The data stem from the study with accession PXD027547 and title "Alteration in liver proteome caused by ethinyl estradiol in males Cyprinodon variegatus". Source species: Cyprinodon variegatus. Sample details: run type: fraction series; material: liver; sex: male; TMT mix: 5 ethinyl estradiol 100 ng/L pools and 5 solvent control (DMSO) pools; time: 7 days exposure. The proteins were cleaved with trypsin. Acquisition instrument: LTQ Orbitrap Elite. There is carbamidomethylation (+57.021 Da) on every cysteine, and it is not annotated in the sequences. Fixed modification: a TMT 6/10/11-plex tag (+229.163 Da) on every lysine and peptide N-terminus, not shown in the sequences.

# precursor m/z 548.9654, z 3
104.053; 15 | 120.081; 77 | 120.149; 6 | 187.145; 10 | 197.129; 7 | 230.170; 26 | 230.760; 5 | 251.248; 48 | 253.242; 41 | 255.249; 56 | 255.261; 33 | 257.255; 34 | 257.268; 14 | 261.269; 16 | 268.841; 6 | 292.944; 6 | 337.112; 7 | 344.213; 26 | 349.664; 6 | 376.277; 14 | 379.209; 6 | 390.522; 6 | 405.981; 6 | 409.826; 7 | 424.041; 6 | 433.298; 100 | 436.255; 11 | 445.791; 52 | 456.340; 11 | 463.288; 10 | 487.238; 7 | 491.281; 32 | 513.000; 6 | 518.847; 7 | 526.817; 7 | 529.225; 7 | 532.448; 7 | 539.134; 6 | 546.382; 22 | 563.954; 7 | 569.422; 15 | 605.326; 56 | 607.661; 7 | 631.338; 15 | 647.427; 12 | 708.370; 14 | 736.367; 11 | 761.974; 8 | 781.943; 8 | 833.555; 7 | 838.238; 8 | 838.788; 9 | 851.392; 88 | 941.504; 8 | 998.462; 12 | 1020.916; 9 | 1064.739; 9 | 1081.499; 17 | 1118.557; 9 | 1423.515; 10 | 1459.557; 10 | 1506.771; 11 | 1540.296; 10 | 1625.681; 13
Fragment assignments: imm M = 104.053, imm F = 120.081, cleaved tag = 230.170, b1 = 344.213, y1 = 376.277, y2 = 433.298, a2 = 463.288, b2 = 491.281, y3 = 546.382, b3 = 605.326, y4 = 647.427, a4 = 708.370, b4 = 736.367, b5 = 851.392, b6 = 998.462, b7-H2O = 1081.499
Top hit: NFNMDFTIGK (near certain, 99%)
Chemical formula: C69[13C]8H119N15[15N]2O20S
Precursor error: -0.2 ppm
Share of listed intensity explained: 46%
Backbone bonds with an ion: 9 of 9
Source protein: Cellular retinoic acid-binding protein 1 (A0A3Q2C6M3)
Position in protein: 63-72
Organism: Cyprinodon variegatus